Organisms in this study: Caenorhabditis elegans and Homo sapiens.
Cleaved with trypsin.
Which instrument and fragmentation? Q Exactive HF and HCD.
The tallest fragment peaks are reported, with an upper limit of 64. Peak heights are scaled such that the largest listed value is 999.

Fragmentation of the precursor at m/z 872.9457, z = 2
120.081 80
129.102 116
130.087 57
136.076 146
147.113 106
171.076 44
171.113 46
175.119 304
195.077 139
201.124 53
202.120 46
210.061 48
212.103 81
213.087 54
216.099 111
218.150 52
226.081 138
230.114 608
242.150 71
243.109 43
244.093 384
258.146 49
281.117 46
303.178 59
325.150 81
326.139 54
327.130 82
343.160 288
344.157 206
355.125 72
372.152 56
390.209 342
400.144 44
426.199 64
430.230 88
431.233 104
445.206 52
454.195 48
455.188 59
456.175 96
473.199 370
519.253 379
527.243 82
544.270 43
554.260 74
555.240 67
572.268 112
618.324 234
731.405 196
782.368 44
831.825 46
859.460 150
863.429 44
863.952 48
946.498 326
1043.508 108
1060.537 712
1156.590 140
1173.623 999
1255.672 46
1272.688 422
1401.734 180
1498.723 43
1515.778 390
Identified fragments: 175.119: y1 | 202.120: a2 | 212.103: b2-H2O | 213.087: b2-NH3 | 216.099: int. SQ | 226.081: int. NE-H2O | 230.114: b2 | 242.150: int. QL | 243.109: int. QN | 244.093: int. NE | 303.178: y2 | 325.150: int. NEV-H2O | 327.130: b3-NH3 | 343.160: int. NEV | 344.157: b3 | 372.152: int. QNE | 390.209: y3 | 445.206: a4 | 455.188: b4-H2O | 456.175: b4-NH3 | 473.199: b4 | 519.253: y4 | 544.270: a5 | 554.260: b5-H2O | 555.240: b5-NH3 | 572.268: b5 | 618.324: y5 | 731.405: y6 | 782.368: b7-NH3 | 859.460: y7 | 946.498: y8 | 1043.508: y9-NH3 | 1060.537: y9 | 1156.590: y10-NH3 | 1173.623: y10 | 1255.672: y11-NH3 | 1272.688: y11 | 1401.734: y12 | 1515.778: y13
Ranking: {"TQNEVLNSQLVESQR": 0.99}
Mods: none | Precursor mass error: +1.0 ppm | Matched intensity: 83% | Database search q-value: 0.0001 | Organism: Caenorhabditis elegans | Order taken from the database: T1-Q2